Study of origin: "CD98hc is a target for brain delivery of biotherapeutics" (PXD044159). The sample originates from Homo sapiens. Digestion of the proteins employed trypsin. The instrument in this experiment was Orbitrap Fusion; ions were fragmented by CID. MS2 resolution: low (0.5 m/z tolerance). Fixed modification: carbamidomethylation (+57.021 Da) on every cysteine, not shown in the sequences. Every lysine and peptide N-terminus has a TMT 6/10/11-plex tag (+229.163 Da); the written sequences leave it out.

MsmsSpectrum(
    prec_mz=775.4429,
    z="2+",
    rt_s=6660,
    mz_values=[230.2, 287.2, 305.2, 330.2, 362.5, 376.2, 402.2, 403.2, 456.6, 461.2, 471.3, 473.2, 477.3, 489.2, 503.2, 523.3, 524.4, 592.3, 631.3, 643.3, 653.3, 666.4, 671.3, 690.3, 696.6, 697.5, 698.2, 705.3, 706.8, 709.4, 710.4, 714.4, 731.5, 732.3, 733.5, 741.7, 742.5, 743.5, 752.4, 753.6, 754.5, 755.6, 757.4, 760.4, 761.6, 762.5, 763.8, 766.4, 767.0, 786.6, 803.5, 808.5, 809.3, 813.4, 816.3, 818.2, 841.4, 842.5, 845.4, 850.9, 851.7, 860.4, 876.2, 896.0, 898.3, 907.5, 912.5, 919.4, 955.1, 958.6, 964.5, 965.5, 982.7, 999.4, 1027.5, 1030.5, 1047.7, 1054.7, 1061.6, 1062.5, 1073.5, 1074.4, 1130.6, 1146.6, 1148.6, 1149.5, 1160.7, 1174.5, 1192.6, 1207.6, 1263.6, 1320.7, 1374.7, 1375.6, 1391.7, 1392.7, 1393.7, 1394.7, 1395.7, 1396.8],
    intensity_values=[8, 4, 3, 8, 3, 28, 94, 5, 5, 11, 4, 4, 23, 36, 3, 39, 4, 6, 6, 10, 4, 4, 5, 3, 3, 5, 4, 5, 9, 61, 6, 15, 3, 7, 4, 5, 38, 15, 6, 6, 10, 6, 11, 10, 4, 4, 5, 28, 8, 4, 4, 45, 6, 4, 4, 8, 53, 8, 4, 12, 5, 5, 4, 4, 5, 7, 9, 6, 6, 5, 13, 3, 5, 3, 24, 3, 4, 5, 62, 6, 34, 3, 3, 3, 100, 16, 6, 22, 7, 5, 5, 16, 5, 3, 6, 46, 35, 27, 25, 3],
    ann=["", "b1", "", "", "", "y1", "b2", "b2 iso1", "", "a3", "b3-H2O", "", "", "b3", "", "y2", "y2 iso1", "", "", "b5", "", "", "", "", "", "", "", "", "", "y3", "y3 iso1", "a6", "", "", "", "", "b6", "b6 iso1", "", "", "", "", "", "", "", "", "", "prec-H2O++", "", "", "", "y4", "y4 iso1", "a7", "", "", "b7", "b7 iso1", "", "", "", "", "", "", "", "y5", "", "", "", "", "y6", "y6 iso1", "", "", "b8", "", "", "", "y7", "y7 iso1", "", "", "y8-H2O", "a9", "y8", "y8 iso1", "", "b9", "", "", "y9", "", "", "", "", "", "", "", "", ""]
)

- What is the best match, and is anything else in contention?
  GDSPGVVWFK
Assignment confidence: firm